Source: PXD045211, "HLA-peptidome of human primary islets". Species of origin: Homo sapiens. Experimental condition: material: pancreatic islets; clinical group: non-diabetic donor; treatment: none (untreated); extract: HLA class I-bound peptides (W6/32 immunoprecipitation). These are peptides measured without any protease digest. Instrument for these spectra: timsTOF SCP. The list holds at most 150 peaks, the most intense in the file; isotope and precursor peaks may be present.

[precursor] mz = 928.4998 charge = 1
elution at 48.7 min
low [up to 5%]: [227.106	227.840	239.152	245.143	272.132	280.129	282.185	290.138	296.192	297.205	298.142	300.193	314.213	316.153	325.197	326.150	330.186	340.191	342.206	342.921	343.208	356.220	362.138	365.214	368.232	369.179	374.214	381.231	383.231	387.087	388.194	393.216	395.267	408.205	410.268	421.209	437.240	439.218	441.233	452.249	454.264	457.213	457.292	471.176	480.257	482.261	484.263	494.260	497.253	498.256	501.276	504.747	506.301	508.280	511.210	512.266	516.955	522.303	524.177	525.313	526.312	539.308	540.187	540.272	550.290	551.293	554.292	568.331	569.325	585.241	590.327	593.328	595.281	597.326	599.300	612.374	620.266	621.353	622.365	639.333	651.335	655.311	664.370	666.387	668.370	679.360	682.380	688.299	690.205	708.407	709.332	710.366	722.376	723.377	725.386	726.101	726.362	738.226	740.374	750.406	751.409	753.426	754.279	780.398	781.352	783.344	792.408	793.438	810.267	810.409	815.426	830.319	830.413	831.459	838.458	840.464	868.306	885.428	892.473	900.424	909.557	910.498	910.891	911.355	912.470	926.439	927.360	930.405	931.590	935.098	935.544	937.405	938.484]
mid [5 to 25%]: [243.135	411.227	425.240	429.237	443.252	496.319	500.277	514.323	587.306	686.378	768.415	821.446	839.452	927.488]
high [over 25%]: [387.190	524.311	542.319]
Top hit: IEVSLPEAA
Probability: 99%
Mods: none; Monoisotopic mass: 927.4913 Da; Error: +1.3 ppm; Explained intensity: 62%; Cleavages seen: 8 of 8; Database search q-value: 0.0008; Source protein: TRPM8 channel-associated factor 1 (TCAF1, Q9Y4C2); Taxon: Homo sapiens
Matched peaks: {"227.106": "internal PE", "243.135": "b2", "280.129": "internal PEA-H2O", "282.185": "internal VSL-H2O", "290.138": "y3", "298.142": "internal PEA", "300.193": "internal VSL", "314.213": "a3", "316.153": "internal EVS", "340.191": "internal LPE", "342.206": "b3", "343.208": "b3+i", "369.179": "y4-H2O", "387.190": "y4", "388.194": "y4+i", "411.227": "b4-H2O", "429.237": "b4", "482.261": "y5-H2O", "500.277": "y5", "501.276": "y5+i", "514.323": "a5", "524.311": "b5-H2O", "525.313": "b5-H2O+i", "542.319": "b5", "587.306": "y6", "621.353": "b6-H2O", "668.370": "y7-H2O", "686.378": "y7", "750.406": "b7-H2O", "751.409": "b7-H2O+i", "768.415": "b7", "815.426": "y8", "821.446": "b8-H2O", "839.452": "b8", "840.464": "b8+i", "910.498": "precursor-H2O"}